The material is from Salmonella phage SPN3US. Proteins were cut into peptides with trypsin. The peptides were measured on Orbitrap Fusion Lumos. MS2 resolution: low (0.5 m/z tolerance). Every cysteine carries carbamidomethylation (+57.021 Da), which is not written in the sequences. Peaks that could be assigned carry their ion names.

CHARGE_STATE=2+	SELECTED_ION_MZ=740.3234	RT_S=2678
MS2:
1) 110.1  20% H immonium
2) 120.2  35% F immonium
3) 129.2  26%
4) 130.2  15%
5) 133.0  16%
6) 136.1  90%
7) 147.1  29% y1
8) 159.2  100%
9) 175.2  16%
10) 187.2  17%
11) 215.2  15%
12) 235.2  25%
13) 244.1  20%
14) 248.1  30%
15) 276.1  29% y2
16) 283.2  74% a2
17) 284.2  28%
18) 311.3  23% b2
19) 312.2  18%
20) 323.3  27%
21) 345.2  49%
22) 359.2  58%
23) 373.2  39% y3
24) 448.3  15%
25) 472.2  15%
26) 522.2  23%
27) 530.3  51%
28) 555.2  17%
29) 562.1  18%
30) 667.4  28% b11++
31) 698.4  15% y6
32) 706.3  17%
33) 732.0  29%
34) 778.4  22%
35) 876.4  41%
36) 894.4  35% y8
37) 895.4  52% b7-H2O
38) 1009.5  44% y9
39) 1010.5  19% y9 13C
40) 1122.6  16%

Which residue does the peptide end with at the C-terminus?
Residue: lysine (K).

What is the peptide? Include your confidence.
{"YFCDPVMGHPEK": "99%"}

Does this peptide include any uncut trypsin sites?
No site was missed.

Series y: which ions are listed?
y1, y2, y3, y6, y8 and y9.